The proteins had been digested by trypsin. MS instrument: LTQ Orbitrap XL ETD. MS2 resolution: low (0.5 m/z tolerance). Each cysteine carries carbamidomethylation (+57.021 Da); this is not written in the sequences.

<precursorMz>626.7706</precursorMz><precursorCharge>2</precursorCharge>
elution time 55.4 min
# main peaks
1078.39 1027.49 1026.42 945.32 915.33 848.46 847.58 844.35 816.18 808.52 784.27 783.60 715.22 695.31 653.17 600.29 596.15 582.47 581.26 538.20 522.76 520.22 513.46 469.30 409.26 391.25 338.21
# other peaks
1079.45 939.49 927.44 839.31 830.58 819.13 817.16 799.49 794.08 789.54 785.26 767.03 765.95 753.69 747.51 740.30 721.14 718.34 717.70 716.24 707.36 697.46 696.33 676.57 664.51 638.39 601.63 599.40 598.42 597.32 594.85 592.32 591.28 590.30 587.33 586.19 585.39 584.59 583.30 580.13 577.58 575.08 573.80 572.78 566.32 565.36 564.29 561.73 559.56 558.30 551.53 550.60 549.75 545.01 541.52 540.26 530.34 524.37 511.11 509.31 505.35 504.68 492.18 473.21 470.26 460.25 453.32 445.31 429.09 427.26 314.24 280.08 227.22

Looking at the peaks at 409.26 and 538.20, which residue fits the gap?
Gap 128.94: glutamate (E), residue mass 129.04.

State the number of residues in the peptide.
Residues: 10.

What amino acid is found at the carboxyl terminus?
The residue is arginine (R).

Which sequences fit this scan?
{"[Gln->pyro-Glu]-QPVTEDMMYR": 0.99}

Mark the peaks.
y2+ at 338.21, y3+ at 469.30, y4+ at 600.29, y5+ at 715.22, y6+ at 844.35, y7+ at 945.32, y8++ at 522.76, b4+ at 409.26, b5+ at 538.20, b6+ at 653.17, b7+ at 784.27, b8+ at 915.33, b9+ at 1078.39, y7-H2O+ at 927.44, b4-H2O+ at 391.25, b5-H2O+ at 520.22, a3+ at 280.08, y3+ isotope at 470.26, y5+ isotope at 716.24, b7+ isotope at 785.26, b9+ isotope at 1079.45